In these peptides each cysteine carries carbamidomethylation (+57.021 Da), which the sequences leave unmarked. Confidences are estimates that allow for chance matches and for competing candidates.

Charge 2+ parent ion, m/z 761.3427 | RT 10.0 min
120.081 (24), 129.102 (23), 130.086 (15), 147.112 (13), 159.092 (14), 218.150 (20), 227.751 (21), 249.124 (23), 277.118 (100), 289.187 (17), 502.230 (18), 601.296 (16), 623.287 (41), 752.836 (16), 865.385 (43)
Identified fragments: 120.081 imm(F); 129.102 y1-H2O; 130.086 y1-NH3; 147.112 y1; 218.150 y2; 249.124 a2; 277.118 b2; 289.187 y3; 502.230 b5-H2O; 623.287 y13^2+; 752.836 p-NH3^2+; 865.385 y9
Suggested sequence: FEVSGHTDSTGDAAK, highly likely
PTMs: none
Molecular formula: C63H96N18O26
Monoisotopic mass: 1520.6743 Da
Explained intensity: 87%
Bonds covered: 5 of 14
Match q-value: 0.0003
From protein: OmpA family protein (MXAN_5164, Q1D206)
Location: 98-112
Order not fixed by the main ion series: F1-E2, V3-H6, T7-D12

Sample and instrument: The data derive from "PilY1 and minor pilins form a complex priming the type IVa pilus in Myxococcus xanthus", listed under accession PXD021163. The sample originates from Myxococcus xanthus DK 1622. The protease here was trypsin. Tandem mass spectra were obtained on Q Exactive.